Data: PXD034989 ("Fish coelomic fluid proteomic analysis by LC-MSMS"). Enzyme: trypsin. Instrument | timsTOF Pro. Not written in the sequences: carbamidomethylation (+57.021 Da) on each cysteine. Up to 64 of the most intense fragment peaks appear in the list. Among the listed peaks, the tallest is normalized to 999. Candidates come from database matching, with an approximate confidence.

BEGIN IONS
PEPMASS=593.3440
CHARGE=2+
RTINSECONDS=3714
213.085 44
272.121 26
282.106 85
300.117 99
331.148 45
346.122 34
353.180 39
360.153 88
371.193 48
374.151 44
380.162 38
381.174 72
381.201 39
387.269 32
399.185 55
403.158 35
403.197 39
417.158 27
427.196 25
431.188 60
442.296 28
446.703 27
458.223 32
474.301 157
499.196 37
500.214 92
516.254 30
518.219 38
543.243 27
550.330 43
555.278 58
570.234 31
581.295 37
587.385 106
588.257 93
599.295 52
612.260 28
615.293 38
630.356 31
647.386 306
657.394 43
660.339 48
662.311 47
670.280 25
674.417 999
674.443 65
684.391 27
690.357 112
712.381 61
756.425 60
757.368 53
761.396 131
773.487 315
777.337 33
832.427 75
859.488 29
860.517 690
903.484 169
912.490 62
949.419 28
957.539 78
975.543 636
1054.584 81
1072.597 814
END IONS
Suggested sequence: IPDSVSISVLR
Assignment confidence: near certain
Mods: none; Calculated monoisotopic mass: 1184.6765 Da; Mass error: -2.6 ppm; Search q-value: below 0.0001; Precursor neutral mass: 1184.673 Da; Residues whose order the peaks leave open: V9-R11
Ion assignments:
- y6, 674.417
- y10, 1072.597
- y8, 860.517
- y9, 975.543
- y7, 773.487
- y4, 474.301
- y5, 587.385
- int(PDS), 300.117
- int(PDS-H2O), 282.106
- y10-H2O, 1054.584
- y9-H2O, 957.539
- b7, 712.381
- int(PDSV), 399.185
- b6, 599.295
- int(PD), 213.085
- y6-NH3, 657.394
- b6-H2O, 581.295
- y3, 387.269
- a7, 684.391
Looks chimeric with: STAPDFASVAAACNVAVK, 3+, precursor 593.63. Ions: y6 690.357, y7 761.396, b8 777.337, y8 832.427